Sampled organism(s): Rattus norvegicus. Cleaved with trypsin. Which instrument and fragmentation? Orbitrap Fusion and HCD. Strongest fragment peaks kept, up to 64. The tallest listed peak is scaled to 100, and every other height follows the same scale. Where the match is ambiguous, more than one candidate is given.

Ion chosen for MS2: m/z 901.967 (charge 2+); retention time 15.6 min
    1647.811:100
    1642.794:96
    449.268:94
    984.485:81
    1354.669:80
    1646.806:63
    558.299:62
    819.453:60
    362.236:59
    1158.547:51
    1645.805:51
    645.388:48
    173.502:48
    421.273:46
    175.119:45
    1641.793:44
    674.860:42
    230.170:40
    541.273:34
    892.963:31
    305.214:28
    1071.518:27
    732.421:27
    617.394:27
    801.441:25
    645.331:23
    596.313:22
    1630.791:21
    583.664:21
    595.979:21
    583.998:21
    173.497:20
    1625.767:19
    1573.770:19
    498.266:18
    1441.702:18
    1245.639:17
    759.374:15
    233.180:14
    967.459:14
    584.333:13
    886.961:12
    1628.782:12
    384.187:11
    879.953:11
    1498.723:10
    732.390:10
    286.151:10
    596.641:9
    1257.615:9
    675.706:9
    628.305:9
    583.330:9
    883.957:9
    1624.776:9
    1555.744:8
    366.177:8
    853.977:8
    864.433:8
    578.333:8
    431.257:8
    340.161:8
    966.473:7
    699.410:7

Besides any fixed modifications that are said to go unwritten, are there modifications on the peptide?
Yes. Reportable: a TMTpro tag on the N-terminus.

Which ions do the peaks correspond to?
175.119 -> y1, 558.299 -> y5, 645.331 -> y6, 759.374 -> y7, 984.485 -> y9, 1071.518 -> y10, 1158.547 -> y11, 1257.615 -> y12, 1354.669 -> y13, 1441.702 -> y14, 362.236 -> b1, 449.268 -> b2, 645.388 -> b4, 732.421 -> b5, 819.453 -> b6, 1245.639 -> b10, 286.151 -> y2-NH3, 541.273 -> y5-NH3, 628.305 -> y6-NH3, 966.473 -> y9-H2O, 967.459 -> y9-NH3, 431.257 -> b2-H2O, 801.441 -> b6-H2O, 421.273 -> a2, 617.394 -> a4, 892.963 -> p-H2O²⁺, 340.161 -> int. PQN, 384.187 -> int. PGTQ, 305.214 -> whole tag

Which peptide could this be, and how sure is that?
(tmtpro)-GSPVSSPQNSPGTQR, high

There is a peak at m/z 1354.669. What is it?
m/z 1354.669 is assigned as y13, that is, the last 13 residues (PVSSPQNSPGTQR), charge 1+.

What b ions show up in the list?
b1, b2, b4, b5, b6 and b10.

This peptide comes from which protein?
HECT-type E3 ubiquitin transferase (Hecw2, D4ADD3), residues 1172 to 1186.